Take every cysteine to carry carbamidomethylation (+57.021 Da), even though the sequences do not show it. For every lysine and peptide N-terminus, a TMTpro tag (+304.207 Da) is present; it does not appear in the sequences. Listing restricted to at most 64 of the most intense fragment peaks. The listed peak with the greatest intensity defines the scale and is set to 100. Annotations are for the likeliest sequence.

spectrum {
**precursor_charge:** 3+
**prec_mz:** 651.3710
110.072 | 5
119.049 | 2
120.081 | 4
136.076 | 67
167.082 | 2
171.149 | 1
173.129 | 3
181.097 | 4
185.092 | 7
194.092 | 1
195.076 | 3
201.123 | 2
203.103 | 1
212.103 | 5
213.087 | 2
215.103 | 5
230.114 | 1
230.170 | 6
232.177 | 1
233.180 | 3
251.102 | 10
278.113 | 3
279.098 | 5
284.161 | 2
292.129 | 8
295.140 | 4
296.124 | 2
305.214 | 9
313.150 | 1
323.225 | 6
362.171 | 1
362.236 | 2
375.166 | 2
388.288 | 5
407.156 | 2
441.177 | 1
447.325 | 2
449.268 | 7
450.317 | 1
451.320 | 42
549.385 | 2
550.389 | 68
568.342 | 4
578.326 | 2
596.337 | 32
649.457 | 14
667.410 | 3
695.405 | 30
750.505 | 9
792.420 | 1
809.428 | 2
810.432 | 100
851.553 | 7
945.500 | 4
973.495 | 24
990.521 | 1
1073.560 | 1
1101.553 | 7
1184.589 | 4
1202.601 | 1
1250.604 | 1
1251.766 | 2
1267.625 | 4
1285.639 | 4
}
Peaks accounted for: imm(F) 120.081, imm(Y) 136.076, TV-CO internal 173.129, TT-H2O internal 185.092, TV internal 201.123, TT internal 203.103, QT-H2O internal 212.103, VD internal 215.103, QT internal 230.114, DY-CO internal 251.102, DY internal 279.098, YQ internal 292.129, tag ion 305.214, FVD internal 362.171, b1+ 362.236, DYQ internal 407.156, b2+ 449.268, y1+ 451.320, y2+ 550.389, a3+ 568.342, b3-H2O+ 578.326, b3+ 596.337, y3+ 649.457, a4+ 667.410, b4+ 695.405, y4+ 750.505, b5-H2O+ 792.420, b5+ 810.432, y5+ 851.553, a6+ 945.500, b6+ 973.495, a7+ 1073.560, b7+ 1101.553, b8-H2O+ 1184.589, b8+ 1202.601, b9-H2O+ 1285.639
Ranked matches:
1. GSFVDYQTTVVK	0.99
PTMs: only the fixed ones | Elemental formula: C77[13C]14H144N16[15N]4O26 | Calculated mass: 1951.0912 Da | Explained intensity: 87% | Cleavages seen: 11 of 11 | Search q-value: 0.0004 | From protein: Talin-2 isoform X1 (TLN2, A0A9F2NHH7) | Species: Python bivittatus | Measured neutral mass: 1951.091 Da | Residues whose order the peaks leave open: none

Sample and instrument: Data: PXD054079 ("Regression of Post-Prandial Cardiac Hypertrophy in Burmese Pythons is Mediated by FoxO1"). Source organism: Python bivittatus. Recorded for this sample: material: heart ventricle tissue; mixed: pooled feeding timepoints (TMT multiplex). Digestion enzyme: trypsin. Instrument | Q Exactive HF-X. Note that fragments of known charge are reported as if singly charged.